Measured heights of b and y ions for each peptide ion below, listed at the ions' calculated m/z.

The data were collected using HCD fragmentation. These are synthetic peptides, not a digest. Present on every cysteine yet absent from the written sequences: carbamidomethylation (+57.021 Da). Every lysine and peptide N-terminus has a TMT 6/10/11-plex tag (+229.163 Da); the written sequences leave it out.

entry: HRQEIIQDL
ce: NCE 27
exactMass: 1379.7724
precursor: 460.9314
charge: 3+
masses: [132.102,247.129,390.719,447.261,503.803,567.833,625.346,893.515,1006.600]
heights: [18,19,10,33,53,61,100,1,1]
ion: ["y1","y2","b4++","b5++","b6++","b7++","b8++","b5","b6"]

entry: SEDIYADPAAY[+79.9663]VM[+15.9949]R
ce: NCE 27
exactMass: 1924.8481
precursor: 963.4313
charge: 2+
masses: [175.119,317.202,322.154,421.223,446.245,561.272,664.252,674.356,735.290,837.419,903.379,908.456,1018.406,1023.483,1089.443,1191.573,1252.507,1262.610,1365.591,1480.618,1604.708]
heights: [6,3,2,1,6,30,2,12,2,9,85,9,4,100,3,2,4,1,7,1,1]
ion: ["y1","b1","y2","y3","b2","b3","y4","b4","y5","b5","y7","b6","y8","b7","y9","b9","y10","b10","y11","y12","b12"]

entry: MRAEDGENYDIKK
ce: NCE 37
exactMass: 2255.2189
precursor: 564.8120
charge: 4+
masses: [259.160,359.199,361.211,367.270,376.276,416.713,423.812,445.224,481.326,509.745,562.858,566.766,619.879,627.657,632.679,648.298,684.400,705.812,712.911,717.392,733.534,762.354,770.425,832.418,834.946,870.464,889.440,940.982,961.645,1018.482,1132.525,1410.616,1523.700]
heights: [7,14,4,13,25,100,93,6,29,17,21,23,26,5,1,7,4,70,55,2,2,5,10,7,2,4,1,2,1,5,7,8,1]
ion: ["b2++","b4++","b1","y2++","y1","b5++","y3++","b6++","y4++","b7++","y5++","b8++","y6++","b12+++","y12+++","b9++","y7++","b10++","y8++","b4","y2","b11++","y9++","b5","y10++","y11++","b6","b12++","y4","b7","b8","b10","b11"]

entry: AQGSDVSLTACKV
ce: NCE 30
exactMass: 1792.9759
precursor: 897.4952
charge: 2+
masses: [301.207,475.344,573.319,635.375,688.346,706.412,787.415,807.460,838.956,874.447,920.544,987.531,1007.576,1088.578,1106.644,1159.616,1221.671,1319.646]
heights: [8,16,19,29,100,29,33,40,67,22,9,22,45,20,69,10,9,9]
ion: ["b1","y2","b4","y3","b5","y4","b6","y5","b12++","b7","y6","b8","y7","b9","y8","b10","y9","b11"]

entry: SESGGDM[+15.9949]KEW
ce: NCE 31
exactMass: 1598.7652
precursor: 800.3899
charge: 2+
masses: [317.202,446.245,533.277,590.298,647.320,691.398,698.345,762.347,838.433,909.382,1067.503,1154.535,1283.578]
heights: [16,28,16,6,6,12,28,100,22,3,6,9,3]
ion: ["b1","b2","b3","b4","b5","y3","b9++","b6","y4","b7","y7","y8","y9"]

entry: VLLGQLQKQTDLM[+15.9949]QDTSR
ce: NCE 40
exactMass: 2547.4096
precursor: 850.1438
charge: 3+
masses: [175.119,262.151,329.239,363.199,442.323,478.226,555.407,606.284,612.428,669.947,733.977,740.487,784.500,842.014,853.571,866.404,898.556,981.629,1144.140]
heights: [43,19,96,100,82,11,46,14,24,18,11,49,7,57,22,4,11,18,2]
ion: ["y1","y2","b1","y3","b2","y4","b3","y5","b4","b8++","b9++","b5","b10++","b11++","b6","y7","b12++","b7","b16++"]